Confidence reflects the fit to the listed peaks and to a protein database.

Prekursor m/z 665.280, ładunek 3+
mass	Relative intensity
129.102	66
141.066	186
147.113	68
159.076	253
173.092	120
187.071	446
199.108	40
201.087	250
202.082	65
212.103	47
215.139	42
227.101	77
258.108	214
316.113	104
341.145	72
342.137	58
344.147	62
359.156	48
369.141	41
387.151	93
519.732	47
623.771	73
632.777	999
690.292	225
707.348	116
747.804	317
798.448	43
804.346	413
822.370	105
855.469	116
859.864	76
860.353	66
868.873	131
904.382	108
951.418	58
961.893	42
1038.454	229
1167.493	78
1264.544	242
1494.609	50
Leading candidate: ADAELDDPESEDMERGSK
ID confidence: 0.99
Alternatives: -
Molecular formula: C78H124N22O37S | Theoretical neutral mass: 1992.8218 Da | Matched intensity: 89% | Bonds covered: 13 of 17 | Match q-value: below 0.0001 | Observed mass: 1992.818 Da | Order not shown by the fragments: M13-S17
Annotated peaks: 129.102 y1-18, 147.113 y1, 159.076 a2, 173.092 int AE-28, 187.071 b2, 199.108 int PE-28, 201.087 int AE, 227.101 int PE, 258.108 b3, 316.113 int DAE, 344.147 int LDD, 359.156 a4, 369.141 b4-18, 387.151 b4, 519.732 y9(2+), 623.771 y11-18(2+), 632.777 y11(2+), 690.292 y12(2+), 707.348 y6, 747.804 y13(2+), 804.346 y14(2+), 822.370 y7, 859.864 y15-18(2+), 860.353 y15-17(2+), 868.873 y15(2+), 904.382 y16(2+), 951.418 y8, 961.893 y17(2+), 1038.454 y9, 1167.493 y10, 1264.544 y11, 1494.609 y13

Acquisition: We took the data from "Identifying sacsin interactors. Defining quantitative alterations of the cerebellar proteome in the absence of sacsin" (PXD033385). The study covers Homo sapiens and Mus musculus. The study asks what sacsin, the protein lost in the neurodegenerative ataxia ARSACS, does in neurons. Endogenous sacsin was immunoprecipitated from SH-SY5Y cells differentiated into neurons, with SACS knockout cells as the negative control, to find its interactors. Label-free proteomics compared cerebella of 5-month-old Sacs knockout and wild-type mice (3 each, each injected twice). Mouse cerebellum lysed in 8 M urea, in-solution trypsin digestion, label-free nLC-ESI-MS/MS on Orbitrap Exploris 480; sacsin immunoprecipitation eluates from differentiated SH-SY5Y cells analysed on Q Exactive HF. Conditions of this sample: strain: C57BL/6; material: cerebellum; genotype: Sacs knockout; extract: whole tissue lysate (8 M urea); method: Orbitrap Exploris 480. Enzymatic digestion was performed using trypsin. Fragmentation type: HCD.